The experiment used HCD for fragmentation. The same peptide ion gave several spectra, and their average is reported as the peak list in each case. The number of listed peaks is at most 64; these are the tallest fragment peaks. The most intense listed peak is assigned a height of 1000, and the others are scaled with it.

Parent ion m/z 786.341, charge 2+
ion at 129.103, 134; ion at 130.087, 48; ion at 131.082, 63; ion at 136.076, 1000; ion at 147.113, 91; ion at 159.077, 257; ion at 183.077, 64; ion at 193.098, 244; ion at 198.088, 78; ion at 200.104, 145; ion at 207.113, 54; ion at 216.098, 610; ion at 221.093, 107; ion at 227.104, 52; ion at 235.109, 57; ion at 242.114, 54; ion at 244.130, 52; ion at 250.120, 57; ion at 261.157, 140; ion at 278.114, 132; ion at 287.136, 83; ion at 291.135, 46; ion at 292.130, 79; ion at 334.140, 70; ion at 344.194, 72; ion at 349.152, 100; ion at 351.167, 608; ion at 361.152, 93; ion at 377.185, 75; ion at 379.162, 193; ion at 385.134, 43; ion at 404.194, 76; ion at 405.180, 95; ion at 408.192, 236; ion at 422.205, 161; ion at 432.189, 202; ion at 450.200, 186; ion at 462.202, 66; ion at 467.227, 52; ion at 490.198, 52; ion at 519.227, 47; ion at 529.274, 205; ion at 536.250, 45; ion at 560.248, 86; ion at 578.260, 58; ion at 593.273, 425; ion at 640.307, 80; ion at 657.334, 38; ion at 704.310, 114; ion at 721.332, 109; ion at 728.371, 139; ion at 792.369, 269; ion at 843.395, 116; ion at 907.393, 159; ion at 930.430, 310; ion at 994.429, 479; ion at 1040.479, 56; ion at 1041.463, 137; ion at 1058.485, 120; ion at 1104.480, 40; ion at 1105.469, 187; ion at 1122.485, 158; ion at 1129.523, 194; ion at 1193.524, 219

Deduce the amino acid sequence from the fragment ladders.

The precursor is at m/z 786.341, its charge is 2+, and its neutral mass is 1570.667 Da.

y series, read from the C-terminus, starting from water plus a proton (19.018):
y1 147.113: +128.095 = K
y2 261.157: +114.044 = N
y3 408.192: +147.035 = M(+15.99)
y4 536.250: +128.058 = Q
y5 593.273: +57.023 = G
y6 721.332: +128.059 = Q
y7 792.369: +71.037 = A
y8 907.393: +115.024 = D
y9 994.429: +87.036 = S
y10 1122.485: +128.056 = Q
y11 1193.524: +71.039 = A
From the final y ion to the full peptide (MH+): 378.15 = a stretch of undetermined residues

b series, read from the N-terminus, beginning at a proton (1.007):
b2 159.077: +158.070 = a mass that would fit A + S, or G + T
b3 216.098: +57.021 = G
b4 379.162: +163.064 = Y
b5 450.200: +71.038 = A
b6 578.260: +128.060 = Q

The steps fix <158.070>GYAQSDAQGQM(+15.99)NK, where a mass stands for residues that they leave open.

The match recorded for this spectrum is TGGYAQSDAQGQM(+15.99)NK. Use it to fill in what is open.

- TG: calculated 158.069, observed 158.070
The whole peptide comes to 1570.668 Da, against 1570.667 measured.

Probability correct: 99%
Fragment matches:
y1 +K	147.113
y2 +N	261.157
y3 +M(+15.99)	408.192
y4 +Q	536.250
y5 +G	593.273
y6 +Q	721.332
y7 +A	792.369
y8 +D	907.393
y9 +S	994.429
y10 +Q	1122.485
y11 +A	1193.524
b2 +TG	159.077
b3 +G	216.098
b4 +Y	379.162
b5 +A	450.200
b6 +Q	578.260
y1-H2O	129.103
y1-NH3	130.087
y2-NH3	244.130
y3-CH4SO	344.194
y4-NH3	519.227
y5-CH4SO	529.274
y6-CH4SO	657.334
y6-NH3	704.310
y7-CH4SO	728.371
y8-CH4SO	843.395
y9-CH4SO	930.430
y10-CH4SO	1058.485
y10-H2O	1104.480
y10-NH3	1105.469
y11-CH4SO	1129.523
b3-H2O	198.088
b4-H2O	361.152
b5-H2O	432.189
b6-H2O	560.248
a2	131.082
a4	351.167
a5	422.205
int GY-CO	193.098
int AQ	200.104
int YA-CO	207.113
int GY	221.093
int YA	235.109
int GGY	278.114
int AQS	287.136
int GYA	292.130
int GGYA	349.152
imm Y	136.076